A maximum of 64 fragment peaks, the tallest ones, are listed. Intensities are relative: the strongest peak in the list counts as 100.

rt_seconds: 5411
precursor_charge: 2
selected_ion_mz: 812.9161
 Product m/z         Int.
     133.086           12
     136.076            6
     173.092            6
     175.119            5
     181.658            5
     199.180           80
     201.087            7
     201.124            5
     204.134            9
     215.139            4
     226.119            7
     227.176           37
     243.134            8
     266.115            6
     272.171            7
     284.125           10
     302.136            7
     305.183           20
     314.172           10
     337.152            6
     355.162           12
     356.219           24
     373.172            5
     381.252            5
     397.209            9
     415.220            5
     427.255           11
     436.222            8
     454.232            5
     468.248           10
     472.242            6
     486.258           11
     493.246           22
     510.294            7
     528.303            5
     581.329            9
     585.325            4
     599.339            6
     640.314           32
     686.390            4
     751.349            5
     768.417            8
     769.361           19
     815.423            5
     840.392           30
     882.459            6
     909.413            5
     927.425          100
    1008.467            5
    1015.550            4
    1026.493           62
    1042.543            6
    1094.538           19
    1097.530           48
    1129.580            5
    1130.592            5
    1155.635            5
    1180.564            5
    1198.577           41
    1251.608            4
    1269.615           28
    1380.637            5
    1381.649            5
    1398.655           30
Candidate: LIEATAVSAEFGMTGK
Confidence in the match: very high, 99%
Molecular formula: C71H117N17O24S
Error: -0.1 ppm
Matched intensity: 79%
Backbone bonds with an ion: 13 of 15
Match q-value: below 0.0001
Source protein: Conserved protein (Rv3075c, I6YF40)
Location: 208-223
Protein's organism: Mycobacterium tuberculosis
Neutral mass: 1623.818 Da
Order not shown by the fragments: G15-K16
Peak labels: int AT = 173.09 | a(2) = 199.18 | int EA = 201.09 | y(2) = 204.13 | int IE-CO = 215.14 | b(2) = 227.18 | int IE = 243.13 | int EAT-H2O = 284.13 | int EAT = 302.14 | y(3) = 305.18 | int IEA = 314.17 | b(3) = 356.22 | int EATA = 373.17 | int IEAT = 415.22 | b(4) = 427.26 | y(4) = 436.22 | y(5) = 493.25 | b(5)-H2O = 510.29 | b(5) = 528.30 | b(6)-H2O = 581.33 | b(6) = 599.34 | y(6) = 640.31 | y(7)-H2O = 751.35 | y(7) = 769.36 | y(8) = 840.39 | y(9)-H2O = 909.41 | y(9) = 927.43 | y(10) = 1026.49 | y(11) = 1097.53 | y(12)-H2O = 1180.56 | y(12) = 1198.58 | y(13)-H2O = 1251.61 | y(13) = 1269.62 | y(14)-H2O = 1380.64 | y(14)-H2O 13C = 1381.65 | y(14) = 1398.66

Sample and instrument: Species: Mycobacterium tuberculosis H37Rv. Cleaved with trypsin. The spectra were recorded on Orbitrap Eclipse.